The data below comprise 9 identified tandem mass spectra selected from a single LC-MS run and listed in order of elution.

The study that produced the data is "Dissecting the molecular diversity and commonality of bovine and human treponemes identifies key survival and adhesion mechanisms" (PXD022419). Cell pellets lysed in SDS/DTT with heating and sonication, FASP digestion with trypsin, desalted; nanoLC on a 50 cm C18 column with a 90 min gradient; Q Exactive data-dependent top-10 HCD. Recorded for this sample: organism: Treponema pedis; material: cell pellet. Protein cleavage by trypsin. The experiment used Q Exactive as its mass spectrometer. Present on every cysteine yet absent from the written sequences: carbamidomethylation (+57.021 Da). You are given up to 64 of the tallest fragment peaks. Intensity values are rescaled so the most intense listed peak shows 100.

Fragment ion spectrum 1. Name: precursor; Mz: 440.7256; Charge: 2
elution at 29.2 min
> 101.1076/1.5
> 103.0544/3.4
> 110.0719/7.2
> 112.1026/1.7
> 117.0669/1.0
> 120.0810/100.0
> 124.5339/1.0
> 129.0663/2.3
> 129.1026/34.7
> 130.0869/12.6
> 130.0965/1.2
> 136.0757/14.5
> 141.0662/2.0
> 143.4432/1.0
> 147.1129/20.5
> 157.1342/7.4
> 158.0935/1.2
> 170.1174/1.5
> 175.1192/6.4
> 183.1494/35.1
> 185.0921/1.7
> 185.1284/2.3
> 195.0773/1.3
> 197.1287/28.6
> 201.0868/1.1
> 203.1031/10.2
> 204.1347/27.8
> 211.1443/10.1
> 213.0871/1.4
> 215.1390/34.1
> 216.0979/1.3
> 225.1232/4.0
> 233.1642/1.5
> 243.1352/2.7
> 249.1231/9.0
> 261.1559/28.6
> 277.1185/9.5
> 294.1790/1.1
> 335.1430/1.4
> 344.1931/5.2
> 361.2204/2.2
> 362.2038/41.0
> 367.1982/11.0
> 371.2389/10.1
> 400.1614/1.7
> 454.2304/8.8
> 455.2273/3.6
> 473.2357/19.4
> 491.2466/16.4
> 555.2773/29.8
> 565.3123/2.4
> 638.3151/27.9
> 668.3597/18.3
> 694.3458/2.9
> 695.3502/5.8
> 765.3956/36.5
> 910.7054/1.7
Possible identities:
  ELFETGGK | 99%
Chemical formula: C39H61N9O14
Calculated mass: 879.4338 Da
Intensity explained: 60%
Source protein: Outer membrane efflux protein (TPE_0412, S5ZY33)
Marked peaks:
ion	m/z
imm F	120.0810
y4	362.2038
y1-H2O	129.1026
a2	215.1390
y3	261.1559
y6	638.3151
y2	204.1347
y1	147.1129
y5-H2O	473.2357
y5	491.2466
y1-NH3	130.0869
y7-H2O^2	367.1982
int FE	277.1185
int FE-CO	249.1231
y4-H2O	344.1931
b2-H2O	225.1232
b2	243.1352
imm K	101.1076
int TGG	216.0979

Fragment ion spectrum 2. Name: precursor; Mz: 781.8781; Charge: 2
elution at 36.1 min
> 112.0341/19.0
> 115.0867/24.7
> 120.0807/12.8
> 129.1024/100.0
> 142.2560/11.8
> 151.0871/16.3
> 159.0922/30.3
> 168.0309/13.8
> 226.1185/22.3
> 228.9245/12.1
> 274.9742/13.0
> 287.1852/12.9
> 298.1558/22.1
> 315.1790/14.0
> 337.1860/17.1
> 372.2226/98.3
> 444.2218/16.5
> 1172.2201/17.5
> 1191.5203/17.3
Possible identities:
  KWELCMQTNPQK | 90%
Chemical formula: C67H107N19O20S2
Calculated mass: 1561.7381 Da
Intensity explained: 68%
Source protein: Malate dehydrogenase (TPE_1890, S6A8T0)
Marked peaks:
ion	m/z
y1-H2O	129.1024
y3	372.2226
imm W	159.0922
int PQ	226.1185
b2-NH3	298.1558
b9	1191.5203
b3	444.2218
b2	315.1790
a2	287.1852

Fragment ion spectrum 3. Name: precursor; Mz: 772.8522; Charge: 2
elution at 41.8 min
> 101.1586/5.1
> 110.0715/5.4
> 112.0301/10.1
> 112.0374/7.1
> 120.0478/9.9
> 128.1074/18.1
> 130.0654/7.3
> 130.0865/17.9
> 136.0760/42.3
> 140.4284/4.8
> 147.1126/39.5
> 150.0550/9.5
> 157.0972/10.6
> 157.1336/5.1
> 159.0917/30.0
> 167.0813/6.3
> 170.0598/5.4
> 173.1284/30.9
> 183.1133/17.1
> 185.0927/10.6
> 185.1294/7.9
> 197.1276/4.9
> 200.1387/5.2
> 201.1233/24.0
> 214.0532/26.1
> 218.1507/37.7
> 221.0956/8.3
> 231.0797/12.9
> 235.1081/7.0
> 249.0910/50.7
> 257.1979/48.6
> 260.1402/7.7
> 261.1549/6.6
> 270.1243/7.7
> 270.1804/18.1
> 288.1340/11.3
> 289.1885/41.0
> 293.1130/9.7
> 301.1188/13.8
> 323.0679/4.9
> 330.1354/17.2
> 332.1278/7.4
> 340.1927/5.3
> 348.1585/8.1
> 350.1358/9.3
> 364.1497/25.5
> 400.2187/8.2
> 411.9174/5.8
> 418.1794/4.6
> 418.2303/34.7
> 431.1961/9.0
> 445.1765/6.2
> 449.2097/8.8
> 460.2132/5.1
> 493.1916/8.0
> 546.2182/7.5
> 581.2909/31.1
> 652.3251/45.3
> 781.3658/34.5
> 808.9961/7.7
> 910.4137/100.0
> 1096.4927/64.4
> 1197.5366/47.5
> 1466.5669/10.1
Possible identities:
  VTM[Oxidation]TWEEAYEAAK | 99%
Chemical formula: C68H101N15O24S
Calculated mass: 1543.6865 Da
Intensity explained: 73%
Source protein: Malate dehydrogenase (TPE_1890, S6A8T0)
Marked peaks:
ion	m/z
y8	910.4137
y9	1096.4927
int TM[Oxidation]	249.0910
y10	1197.5366
y6	652.3251
imm Y	136.0760
y3	289.1885
y1	147.1126
y2	218.1507
y4	418.2303
y7	781.3658
y5	581.2909
a2	173.1284
imm W	159.0917
int EAY	364.1497
b2	201.1233
y1-NH3	130.0865
b2-H2O	183.1133
int TM[Oxidation]-H2O	231.0797
int TW	288.1340
int YE	293.1130
int TM[Oxidation]T	350.1358
b4-H2O	431.1961
b4	449.2097
int TM[Oxidation]-CO	221.0956
y4-H2O	400.2187
b3	348.1585
int EEAY	493.1916
int TW-H2O	270.1243
int TW-CO	260.1402
int TWEE	546.2182
int TM[Oxidation]T-H2O	332.1278
int AY	235.1081
y2-H2O	200.1387

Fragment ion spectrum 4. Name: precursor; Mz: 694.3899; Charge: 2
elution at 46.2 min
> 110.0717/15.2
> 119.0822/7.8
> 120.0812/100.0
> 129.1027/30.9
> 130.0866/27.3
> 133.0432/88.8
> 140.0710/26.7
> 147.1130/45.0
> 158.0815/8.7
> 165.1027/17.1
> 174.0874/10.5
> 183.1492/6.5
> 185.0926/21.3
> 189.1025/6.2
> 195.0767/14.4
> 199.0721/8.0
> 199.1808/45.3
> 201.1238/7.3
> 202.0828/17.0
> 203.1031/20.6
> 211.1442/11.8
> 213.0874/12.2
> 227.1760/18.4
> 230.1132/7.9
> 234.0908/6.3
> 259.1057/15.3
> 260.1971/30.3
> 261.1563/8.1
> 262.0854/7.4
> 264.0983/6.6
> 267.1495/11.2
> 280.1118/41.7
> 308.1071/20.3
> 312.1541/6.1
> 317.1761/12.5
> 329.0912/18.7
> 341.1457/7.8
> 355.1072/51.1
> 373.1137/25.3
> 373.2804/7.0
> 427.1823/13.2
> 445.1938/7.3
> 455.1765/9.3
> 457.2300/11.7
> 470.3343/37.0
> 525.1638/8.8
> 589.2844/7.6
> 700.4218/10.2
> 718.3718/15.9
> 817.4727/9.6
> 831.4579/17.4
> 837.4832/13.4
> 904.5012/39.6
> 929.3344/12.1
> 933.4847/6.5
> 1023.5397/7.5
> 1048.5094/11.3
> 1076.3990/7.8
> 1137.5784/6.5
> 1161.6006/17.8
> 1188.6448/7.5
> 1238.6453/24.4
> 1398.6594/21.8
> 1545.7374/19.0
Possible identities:
  LILDNETIETVK | 90%
Chemical formula: C61H106N14O22
Calculated mass: 1386.7606 Da
Intensity explained: 18%
Source protein: Uncharacterized protein (TPE_2503, S5ZX02)
Marked peaks:
ion	m/z
a2	199.1808
y1	147.1130
y1-H2O	129.1027
y1-NH3	130.0866
b2	227.1760
y10	1161.6006
y9	1048.5094
b9-H2O	1023.5397
y8	933.4847
Apparently also in the isolation window: ETCFFCTNDAHTEPLLK [z=3] - y2 260.1971, y3 373.2804, y4 470.3343, y6 700.4218, y7 837.4832, y11 1238.6453, y13 1545.7374

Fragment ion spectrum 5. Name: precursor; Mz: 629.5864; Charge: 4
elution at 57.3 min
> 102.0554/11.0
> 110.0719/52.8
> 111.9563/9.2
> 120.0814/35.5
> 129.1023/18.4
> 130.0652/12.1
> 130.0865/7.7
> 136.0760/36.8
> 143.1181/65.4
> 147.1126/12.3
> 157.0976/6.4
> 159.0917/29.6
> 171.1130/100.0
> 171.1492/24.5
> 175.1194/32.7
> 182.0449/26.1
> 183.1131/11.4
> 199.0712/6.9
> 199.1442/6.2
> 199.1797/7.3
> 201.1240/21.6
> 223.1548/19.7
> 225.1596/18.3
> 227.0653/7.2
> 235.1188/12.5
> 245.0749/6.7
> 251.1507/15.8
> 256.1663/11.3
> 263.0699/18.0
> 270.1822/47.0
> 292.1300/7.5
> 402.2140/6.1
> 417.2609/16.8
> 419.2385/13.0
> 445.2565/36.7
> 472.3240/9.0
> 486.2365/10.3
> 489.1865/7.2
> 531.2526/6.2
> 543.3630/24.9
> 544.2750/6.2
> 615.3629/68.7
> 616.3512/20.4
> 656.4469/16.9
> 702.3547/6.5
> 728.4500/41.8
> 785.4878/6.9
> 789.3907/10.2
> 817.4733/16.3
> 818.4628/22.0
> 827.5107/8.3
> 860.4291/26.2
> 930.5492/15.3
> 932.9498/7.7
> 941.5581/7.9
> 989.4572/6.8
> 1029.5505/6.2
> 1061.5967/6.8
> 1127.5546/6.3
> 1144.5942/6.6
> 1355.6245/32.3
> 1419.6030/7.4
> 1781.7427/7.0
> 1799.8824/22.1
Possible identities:
  VAVVGLLPPHIPM[Oxidation]WEASSPSHFK | 90%
Chemical formula: C118H179N29O30S
Calculated mass: 2514.3093 Da
Intensity explained: 42%
Source protein: Phosphatase/nucleotidase (TPE_0660, S6A320)
Marked peaks:
ion	m/z
b2	171.1130
a2	143.1181
imm H	110.0719
b3	270.1822
int LPPH	445.2565
imm F	120.0814
imm W	159.0917
y8	860.4291
y16-CH4SO	1799.8824
y1-H2O	129.1023
y1	147.1126
int VVG	256.1663
imm E	102.0554
y9-H2O^2	486.2365
y7	789.3907
y1-NH3	130.0865
y9	989.4572
y6	702.3547
Apparently also in the isolation window: IDNEELAALLR [z=2] - y1 175.1194, y4 472.3240, y5 543.3630, y6 656.4469, y7 785.4878

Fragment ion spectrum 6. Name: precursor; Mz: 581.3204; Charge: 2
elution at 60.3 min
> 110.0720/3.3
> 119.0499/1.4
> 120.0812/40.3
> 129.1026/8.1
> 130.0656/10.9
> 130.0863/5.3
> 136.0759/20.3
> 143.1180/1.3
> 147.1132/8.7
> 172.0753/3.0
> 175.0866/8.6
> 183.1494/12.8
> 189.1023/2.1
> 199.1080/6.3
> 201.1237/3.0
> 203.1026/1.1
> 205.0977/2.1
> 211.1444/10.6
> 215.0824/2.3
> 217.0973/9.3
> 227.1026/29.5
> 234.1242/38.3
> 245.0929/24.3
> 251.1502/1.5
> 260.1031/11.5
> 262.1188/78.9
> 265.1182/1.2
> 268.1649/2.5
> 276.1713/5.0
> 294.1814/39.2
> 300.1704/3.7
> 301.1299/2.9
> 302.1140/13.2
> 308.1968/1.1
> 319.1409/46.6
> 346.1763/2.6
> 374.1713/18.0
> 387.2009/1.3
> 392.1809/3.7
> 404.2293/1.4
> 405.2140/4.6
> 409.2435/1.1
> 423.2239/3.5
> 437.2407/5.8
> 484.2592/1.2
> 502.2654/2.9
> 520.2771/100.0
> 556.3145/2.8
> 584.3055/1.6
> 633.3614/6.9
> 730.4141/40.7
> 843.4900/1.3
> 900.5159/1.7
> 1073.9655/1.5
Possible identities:
  NFGIPLPEFK | 99%
Chemical formula: C57H84N12O14
Calculated mass: 1160.6230 Da
Intensity explained: 85%
Source protein: Beta sliding clamp (dnaN, S5ZL25)
Marked peaks:
ion	m/z
y4	520.2771
b2	262.1188
b3	319.1409
y6	730.4141
imm F	120.0812
y2	294.1814
a2	234.1242
int PE	227.1026
b2-NH3	245.0929
int PEF	374.1713
b3-NH3	302.1140
int IP-CO	183.1494
int IP	211.1444
y1	147.1132
y1-H2O	129.1026
y5	633.3614
int PE-CO	199.1080
int PLPE	437.2407
y1-NH3	130.0863
y2-H2O	276.1713
y3-H2O	405.2140
y3	423.2239
b3-H2O	301.1299
y4-H2O	502.2654
int GIP	268.1649
int FG	205.0977
y8	900.5159
int PLPEF	584.3055
y7	843.4900
int PLP	308.1968

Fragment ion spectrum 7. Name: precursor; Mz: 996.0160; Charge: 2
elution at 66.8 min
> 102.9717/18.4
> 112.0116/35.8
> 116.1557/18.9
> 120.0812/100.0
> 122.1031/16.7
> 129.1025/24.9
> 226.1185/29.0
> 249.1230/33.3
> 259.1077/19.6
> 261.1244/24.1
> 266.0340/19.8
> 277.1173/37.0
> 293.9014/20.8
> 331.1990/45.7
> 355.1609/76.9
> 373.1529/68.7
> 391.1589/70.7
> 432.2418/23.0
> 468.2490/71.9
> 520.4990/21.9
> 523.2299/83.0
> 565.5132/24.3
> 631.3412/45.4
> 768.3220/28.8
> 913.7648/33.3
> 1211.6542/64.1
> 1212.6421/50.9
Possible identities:
  EFNFELPQELIAQTPSK | 90%
Chemical formula: C91H139N21O29
Calculated mass: 1990.0048 Da
Intensity explained: 58%
Source protein: S-adenosylmethionine:tRNA ribosyltransferase-isomerase (queA, S5ZYT9)
Marked peaks:
ion	m/z
imm F	120.0812
int PQE	355.1609
b3	391.1589
b3-H2O	373.1529
y11	1211.6542
y3	331.1990
y6	631.3412
b2	277.1173
a2	249.1230
int PQ	226.1185
y1-H2O	129.1025
y4	432.2418
b2-H2O	259.1077

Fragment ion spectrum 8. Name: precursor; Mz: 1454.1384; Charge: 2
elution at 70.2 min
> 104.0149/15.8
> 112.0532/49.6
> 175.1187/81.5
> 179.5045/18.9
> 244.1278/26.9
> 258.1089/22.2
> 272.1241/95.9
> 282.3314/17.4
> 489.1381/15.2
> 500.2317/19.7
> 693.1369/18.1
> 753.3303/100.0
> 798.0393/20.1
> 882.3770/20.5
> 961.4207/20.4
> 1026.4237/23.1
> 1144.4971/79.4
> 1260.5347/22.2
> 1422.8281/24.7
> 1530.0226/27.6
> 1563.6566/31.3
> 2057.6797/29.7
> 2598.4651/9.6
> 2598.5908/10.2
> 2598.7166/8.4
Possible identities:
  DGVIDVGEAQTMETTTDYVEGMQFDR | 90%
Chemical formula: C121H187N31O48S2
Calculated mass: 2906.2586 Da
Intensity explained: 58%
Source protein: Chaperonin GroEL (groEL, S5ZQ70)
Marked peaks:
ion	m/z
y6	753.3303
b3	272.1241
y1	175.1187
y9	1144.4971
a3	244.1278
y17^2	1026.4237
int GEA	258.1089
y7	882.3770
b5	500.2317

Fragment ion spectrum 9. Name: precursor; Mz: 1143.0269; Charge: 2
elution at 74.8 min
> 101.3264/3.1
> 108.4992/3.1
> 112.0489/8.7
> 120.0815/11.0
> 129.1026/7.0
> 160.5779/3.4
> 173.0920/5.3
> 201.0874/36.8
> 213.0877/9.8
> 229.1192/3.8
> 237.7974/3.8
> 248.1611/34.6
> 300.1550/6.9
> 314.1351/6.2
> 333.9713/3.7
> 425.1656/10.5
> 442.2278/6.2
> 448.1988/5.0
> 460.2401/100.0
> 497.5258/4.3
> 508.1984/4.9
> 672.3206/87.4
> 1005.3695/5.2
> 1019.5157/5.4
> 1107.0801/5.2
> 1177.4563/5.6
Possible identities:
  AEVENWDFFFNTIPDPDTK | 90%
Chemical formula: C106H145N23O34
Calculated mass: 2284.0324 Da
Intensity explained: 84%
Source protein: Pyruvate ferredoxin/flavodoxin oxidoreductase (TPE_0803, S6A867)
Marked peaks:
ion	m/z
y4	460.2401
y6	672.3206
b2	201.0874
y2	248.1611
imm F	120.0815
int PDPD	425.1656
int PD	213.0877
y1-H2O	129.1026
b3	300.1550
y4-H2O	442.2278
int PDT	314.1351
a2	173.0920
int EV	229.1192